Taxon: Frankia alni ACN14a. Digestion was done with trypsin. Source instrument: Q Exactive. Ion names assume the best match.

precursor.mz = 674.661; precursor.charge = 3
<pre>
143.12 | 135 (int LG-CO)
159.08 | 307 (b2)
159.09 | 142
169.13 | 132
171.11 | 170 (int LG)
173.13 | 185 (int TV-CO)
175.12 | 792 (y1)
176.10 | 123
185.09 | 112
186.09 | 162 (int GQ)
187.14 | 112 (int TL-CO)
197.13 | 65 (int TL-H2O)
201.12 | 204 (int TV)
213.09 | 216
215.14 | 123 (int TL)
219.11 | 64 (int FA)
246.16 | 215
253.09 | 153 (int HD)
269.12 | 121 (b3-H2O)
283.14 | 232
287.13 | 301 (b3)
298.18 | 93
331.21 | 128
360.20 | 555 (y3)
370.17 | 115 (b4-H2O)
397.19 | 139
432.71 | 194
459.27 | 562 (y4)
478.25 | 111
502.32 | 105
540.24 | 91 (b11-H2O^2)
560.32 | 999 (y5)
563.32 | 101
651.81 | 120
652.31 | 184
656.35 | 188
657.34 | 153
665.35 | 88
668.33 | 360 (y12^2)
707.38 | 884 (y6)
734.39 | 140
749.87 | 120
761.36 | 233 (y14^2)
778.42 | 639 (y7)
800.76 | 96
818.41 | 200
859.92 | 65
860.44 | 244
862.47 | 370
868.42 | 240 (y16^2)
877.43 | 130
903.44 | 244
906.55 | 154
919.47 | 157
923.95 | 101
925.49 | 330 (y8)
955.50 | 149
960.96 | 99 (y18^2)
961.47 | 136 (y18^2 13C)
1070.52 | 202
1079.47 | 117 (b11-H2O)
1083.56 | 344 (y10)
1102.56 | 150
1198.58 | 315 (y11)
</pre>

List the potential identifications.
TGQTLGEHDGTFAFTVGQR
Conf.: very high, 99%
Competing matches: none in contention

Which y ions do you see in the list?
y1, y3, y4, y5, y6, y7, y8, y10, y11, y12, y14, y16 and y18.